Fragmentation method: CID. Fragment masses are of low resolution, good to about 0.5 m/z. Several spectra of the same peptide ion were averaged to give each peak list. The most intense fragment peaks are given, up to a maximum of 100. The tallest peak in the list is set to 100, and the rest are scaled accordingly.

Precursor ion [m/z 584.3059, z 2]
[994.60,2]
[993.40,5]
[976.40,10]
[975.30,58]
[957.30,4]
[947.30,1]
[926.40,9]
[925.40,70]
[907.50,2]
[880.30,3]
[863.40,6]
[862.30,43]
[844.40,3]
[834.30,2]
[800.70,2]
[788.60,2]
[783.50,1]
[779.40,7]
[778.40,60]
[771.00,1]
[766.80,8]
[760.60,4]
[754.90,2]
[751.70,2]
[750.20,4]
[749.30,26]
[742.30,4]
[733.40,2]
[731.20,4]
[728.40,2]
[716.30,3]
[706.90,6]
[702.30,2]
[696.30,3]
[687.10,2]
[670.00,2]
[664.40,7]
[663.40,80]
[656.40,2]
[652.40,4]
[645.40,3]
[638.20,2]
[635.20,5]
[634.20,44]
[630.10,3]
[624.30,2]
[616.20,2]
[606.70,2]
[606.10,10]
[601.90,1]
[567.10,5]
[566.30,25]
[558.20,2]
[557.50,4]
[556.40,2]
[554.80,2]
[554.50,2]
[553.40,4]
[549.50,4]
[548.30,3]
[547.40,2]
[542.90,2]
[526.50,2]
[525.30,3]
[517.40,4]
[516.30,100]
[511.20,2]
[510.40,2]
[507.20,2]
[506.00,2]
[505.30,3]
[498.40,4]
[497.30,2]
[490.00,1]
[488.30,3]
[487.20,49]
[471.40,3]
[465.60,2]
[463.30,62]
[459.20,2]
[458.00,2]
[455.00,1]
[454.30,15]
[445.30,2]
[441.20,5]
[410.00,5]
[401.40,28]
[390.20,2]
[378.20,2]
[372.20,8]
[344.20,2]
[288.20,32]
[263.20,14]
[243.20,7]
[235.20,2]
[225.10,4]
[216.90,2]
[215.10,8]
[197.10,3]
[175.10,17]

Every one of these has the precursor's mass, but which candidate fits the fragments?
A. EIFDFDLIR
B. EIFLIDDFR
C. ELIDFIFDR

Candidate A: EIFDFDLIR.

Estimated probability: 0.99
Matched peaks: {"y1+": 175.10, "a2+": 215.10, "b2-H2O+": 225.10, "b2+": 243.20, "y2+": 288.20, "b3-H2O+": 372.20, "y3+": 401.40, "y7-H2O++": 454.30, "y7++": 463.30, "b4-H2O+": 487.20, "b4-H2O+ isotope": 488.30, "b4+": 505.30, "y4+": 516.30, "y4+ isotope": 517.40, "b5-H2O+": 634.20, "b5-H2O+ isotope": 635.20, "y5-H2O+": 645.40, "b5+": 652.40, "y5+": 663.40, "y5+ isotope": 664.40, "b6-H2O+": 749.30, "b6-H2O+ isotope": 750.20, "y6+": 778.40, "y6+ isotope": 779.40, "b7-H2O+": 862.30, "b7-H2O+ isotope": 863.40, "y7+": 925.40, "y7+ isotope": 926.40, "b8+": 993.40, "b8+ isotope": 994.60}